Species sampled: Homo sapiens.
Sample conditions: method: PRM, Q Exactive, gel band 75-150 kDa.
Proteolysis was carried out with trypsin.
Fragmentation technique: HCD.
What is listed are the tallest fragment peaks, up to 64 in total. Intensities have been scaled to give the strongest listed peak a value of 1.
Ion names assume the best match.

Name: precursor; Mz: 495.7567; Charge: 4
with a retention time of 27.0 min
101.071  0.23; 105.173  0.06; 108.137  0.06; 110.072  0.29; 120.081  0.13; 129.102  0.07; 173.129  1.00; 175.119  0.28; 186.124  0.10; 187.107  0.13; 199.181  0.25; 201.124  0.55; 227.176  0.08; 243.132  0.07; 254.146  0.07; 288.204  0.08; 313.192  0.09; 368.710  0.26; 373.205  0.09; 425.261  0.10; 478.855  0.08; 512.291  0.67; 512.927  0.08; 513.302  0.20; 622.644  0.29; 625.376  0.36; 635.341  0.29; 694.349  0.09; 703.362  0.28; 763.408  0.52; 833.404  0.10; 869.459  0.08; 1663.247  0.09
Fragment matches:
101.071	immonium Q
110.072	immonium H
173.129	a2
175.119	y1
201.124	b2
243.132	internal-IE
288.204	y2
313.192	y5 2+
368.710	y6-NH3 2+
425.261	y3
512.291	y4
512.927	y13 3+
622.644	y16 3+
625.376	y5
694.349	y12-H2O 2+
703.362	y12 2+
833.404	y14 2+
Matches:
1. ISIEMHGTLEDQLSHLR picked at isotope +1, very likely, 90%
Modifications: none; Chemical formula: C84H139N25O28S; Monoisotopic mass: 1977.9942 Da; Matched intensity: 68%; Precursor neutral mass: 1978.998 Da (M+1 peak)